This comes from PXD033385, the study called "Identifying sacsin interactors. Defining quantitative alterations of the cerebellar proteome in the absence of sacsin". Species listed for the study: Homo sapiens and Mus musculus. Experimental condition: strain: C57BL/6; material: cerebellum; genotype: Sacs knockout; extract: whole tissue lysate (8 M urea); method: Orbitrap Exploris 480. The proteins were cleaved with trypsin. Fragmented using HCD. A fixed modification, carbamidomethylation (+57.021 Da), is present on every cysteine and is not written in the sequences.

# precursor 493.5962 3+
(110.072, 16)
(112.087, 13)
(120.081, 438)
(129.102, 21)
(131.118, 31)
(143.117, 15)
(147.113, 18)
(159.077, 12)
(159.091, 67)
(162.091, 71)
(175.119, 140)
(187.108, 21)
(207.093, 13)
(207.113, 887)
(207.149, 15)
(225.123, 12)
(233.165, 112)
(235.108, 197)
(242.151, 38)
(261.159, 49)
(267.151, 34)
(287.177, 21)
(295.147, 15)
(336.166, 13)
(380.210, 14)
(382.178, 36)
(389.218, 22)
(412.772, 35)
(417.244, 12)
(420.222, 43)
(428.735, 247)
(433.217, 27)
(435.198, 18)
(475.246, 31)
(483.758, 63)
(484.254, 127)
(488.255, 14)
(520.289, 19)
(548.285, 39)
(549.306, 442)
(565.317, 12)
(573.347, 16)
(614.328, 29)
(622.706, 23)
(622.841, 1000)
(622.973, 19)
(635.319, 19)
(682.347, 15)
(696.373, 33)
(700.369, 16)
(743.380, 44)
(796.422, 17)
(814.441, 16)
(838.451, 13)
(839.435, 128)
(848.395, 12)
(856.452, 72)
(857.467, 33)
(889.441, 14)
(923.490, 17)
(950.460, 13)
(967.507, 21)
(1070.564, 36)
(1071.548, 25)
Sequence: SFFLQPGERLER
Confidence in the match: 0.99
PTMs: none; Chemical formula: C67H103N19O19; Theoretical neutral mass: 1477.7678 Da; Error: -0.7 ppm; Protein's organism: Mus musculus
Peaks accounted for: 112.087 imm(R-NH3), 120.081 imm(F), 175.119 y1, 207.113 a2, 233.165 int. FL-CO, 235.108 b2, 242.151 int. LQ, 261.159 int. FL, 287.177 y4^2, 380.210 y6^2, 382.178 b3, 389.218 int. FLQ, 417.244 y3, 420.222 y7-NH3^2, 428.735 y7^2, 483.758 y8-H2O^2, 484.254 y8-NH3^2, 549.306 y9^2, 573.347 y4, 614.328 y10-NH3^2, 622.841 y10^2, 682.347 int. PGERLE, 696.373 y11^2, 838.451 y7-H2O, 839.435 y7-NH3